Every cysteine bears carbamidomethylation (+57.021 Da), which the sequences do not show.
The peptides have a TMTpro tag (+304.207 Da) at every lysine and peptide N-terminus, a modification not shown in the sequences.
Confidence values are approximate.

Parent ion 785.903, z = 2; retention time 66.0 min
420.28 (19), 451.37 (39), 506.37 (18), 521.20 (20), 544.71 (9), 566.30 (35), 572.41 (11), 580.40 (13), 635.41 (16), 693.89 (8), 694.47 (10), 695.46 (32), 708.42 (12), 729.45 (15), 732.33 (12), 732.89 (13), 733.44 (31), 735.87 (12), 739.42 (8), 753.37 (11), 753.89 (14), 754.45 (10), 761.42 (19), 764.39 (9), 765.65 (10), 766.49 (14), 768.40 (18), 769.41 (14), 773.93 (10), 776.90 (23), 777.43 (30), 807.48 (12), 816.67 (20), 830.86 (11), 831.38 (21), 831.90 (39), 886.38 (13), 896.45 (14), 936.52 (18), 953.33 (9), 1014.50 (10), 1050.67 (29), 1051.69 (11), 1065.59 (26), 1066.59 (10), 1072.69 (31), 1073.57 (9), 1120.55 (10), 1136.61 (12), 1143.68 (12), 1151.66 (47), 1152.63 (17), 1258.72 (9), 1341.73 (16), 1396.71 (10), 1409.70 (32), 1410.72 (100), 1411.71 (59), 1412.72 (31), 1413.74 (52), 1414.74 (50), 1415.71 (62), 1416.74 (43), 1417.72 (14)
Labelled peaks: 506.37: y4 | 635.41: y5 +E | 764.39: y6 +E | 1151.66: y10 | 420.28: b1 +D | 708.42: b4 +SSN | 807.48: b5 +V | 936.52: b6 +E | 1065.59: b7 +E | 1136.61: b8 +A | 1396.71: b10 +FL | 566.30: a3 | 776.90: p-H2O(2+) | 1066.59: b7 iso1 | 1152.63: y10 iso1
Likeliest peptide: DSSNVEEAFLR
Conf.: firm
Theoretical neutral mass: 1569.7959 Da

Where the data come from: Species: Homo sapiens. OOPS (AGPC phase partition) interfaces and inputs solubilised in RapiGest, reduced, alkylated, trypsin digested, TMTpro labelled, high-pH reverse-phase fractionated; nano-LC C18 on Orbitrap Eclipse, DDA with TMT MS2/MS3. Peptides were produced with trypsin as the protease. Frag. method: CID. The fragment scans are low resolution (about ±0.5 m/z).